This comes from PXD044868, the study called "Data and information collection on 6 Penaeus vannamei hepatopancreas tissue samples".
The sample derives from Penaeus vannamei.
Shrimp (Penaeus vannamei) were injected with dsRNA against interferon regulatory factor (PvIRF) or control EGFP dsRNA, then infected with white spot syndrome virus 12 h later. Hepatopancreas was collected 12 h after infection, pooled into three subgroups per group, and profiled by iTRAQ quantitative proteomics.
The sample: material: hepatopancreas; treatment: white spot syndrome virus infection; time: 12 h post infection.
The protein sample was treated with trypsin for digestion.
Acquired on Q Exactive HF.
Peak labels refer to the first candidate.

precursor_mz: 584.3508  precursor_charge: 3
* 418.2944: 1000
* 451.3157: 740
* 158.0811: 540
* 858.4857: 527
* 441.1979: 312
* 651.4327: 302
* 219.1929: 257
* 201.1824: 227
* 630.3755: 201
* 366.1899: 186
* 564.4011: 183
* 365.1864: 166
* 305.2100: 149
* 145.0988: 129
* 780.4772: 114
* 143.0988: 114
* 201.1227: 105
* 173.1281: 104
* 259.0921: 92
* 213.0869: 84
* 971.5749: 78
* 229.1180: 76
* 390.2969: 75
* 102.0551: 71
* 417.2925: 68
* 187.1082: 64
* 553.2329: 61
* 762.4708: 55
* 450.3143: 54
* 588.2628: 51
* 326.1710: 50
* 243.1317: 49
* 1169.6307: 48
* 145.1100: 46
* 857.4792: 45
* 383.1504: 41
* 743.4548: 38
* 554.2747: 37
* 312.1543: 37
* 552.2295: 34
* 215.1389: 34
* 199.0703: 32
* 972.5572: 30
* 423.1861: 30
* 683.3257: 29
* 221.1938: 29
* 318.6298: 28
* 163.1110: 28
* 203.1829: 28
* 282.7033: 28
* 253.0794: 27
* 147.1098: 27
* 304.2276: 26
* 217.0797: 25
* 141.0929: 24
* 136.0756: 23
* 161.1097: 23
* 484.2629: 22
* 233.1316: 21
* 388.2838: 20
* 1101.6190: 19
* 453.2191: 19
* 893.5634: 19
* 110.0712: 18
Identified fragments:
102.0551 → immonium E
173.1281 → internal-SL-CO
199.0703 → internal-ES-H2O
201.1227 → internal-SL
213.0869 → internal-PD
215.1389 → internal-LE-CO
217.0797 → internal-ES
229.1180 → internal-DL
243.1317 → internal-LE
282.7033 → y2(2+)
305.2100 → tag ion
326.1710 → internal-PDL
390.2969 → a1
418.2944 → b1
441.1979 → internal-PDLD
451.3157 → y1
564.4011 → y2
630.3755 → b3
651.4327 → y3
683.3257 → internal-PDLDLE
743.4548 → b4
762.4708 → y4-H2O
780.4772 → y4
858.4857 → b5
893.5634 → y5
971.5749 → b6
1169.6307 → b8-H2O
Shortlist:
1. (itraq8)-LPDLDLESLK(itraq8) (99%)
Modified residues: an iTRAQ 8-plex tag on the N-terminus and an iTRAQ 8-plex tag on K10
Error: -1.8 ppm
Share of listed intensity explained: 63%
Bonds covered: 8 of 9
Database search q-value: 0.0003
From protein: tRNA (adenine(58)-N(1))-methyltransferase non-catalytic subunit TRM6 (C7M84_002627, A0A3R7MC10)
Protein's organism: Penaeus vannamei